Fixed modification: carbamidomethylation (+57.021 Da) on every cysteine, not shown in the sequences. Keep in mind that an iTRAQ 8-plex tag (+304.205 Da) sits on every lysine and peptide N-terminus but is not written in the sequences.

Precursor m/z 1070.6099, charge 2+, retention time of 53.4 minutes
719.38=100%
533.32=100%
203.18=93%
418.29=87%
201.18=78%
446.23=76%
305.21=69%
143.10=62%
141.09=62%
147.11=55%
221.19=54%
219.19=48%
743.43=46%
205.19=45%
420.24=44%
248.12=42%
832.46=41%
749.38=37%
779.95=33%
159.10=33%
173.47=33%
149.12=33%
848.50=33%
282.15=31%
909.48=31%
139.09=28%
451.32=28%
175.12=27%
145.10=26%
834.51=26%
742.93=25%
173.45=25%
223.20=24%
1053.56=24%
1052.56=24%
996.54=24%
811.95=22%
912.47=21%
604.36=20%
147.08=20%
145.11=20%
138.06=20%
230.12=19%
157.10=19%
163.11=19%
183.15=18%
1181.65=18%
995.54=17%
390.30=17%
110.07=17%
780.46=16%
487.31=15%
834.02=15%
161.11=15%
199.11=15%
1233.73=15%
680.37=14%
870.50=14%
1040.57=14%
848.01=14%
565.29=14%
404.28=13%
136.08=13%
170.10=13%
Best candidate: IDADIYGKPIPTTQ - confident, 99%
Modifications: only the fixed ones
Chemical formula: C83[13C]14H158N22[15N]2O29
Backbone bonds with an ion: 11 of 13
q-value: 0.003
Specificity: one end was not made by the enzyme
Order not fixed by the main ion series: P9-I10, P11-T12
Fragment annotation: b4 = 719.38, b2 = 533.32, b1 = 418.29, y4 = 446.23, y2 = 248.12, b5 = 832.46, b8(2+) = 742.93, b7 iso1 = 1053.56, b7 = 1052.56, b3 = 604.36, y1 = 147.08, y2-18 = 230.12, b6 = 995.54, a1 = 390.30, b10(2+) = 848.01, imm Y = 136.08

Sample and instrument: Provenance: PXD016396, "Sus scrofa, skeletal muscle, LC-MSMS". Sample origin: Sus scrofa domesticus. Muscle lysed in SDS/urea buffer with PMSF, reduced with TCEP, alkylated with iodoacetamide, trypsin digested, iTRAQ 8-plex labelled, pooled and fractionated; nano-LC-MS/MS on an Orbitrap instrument. Sample details: run type: fraction series; strain: Duroc x Landrace x Large White crossbred; material: longissimus dorsi skeletal muscle; multiplexed diets: control (1.31% lysine), lysine deficiency (0.83% lysine), lysine rescue, pooled reference; fraction: 14. The proteins underwent trypsin digestion. Which instrument and fragmentation? Orbitrap Fusion and HCD.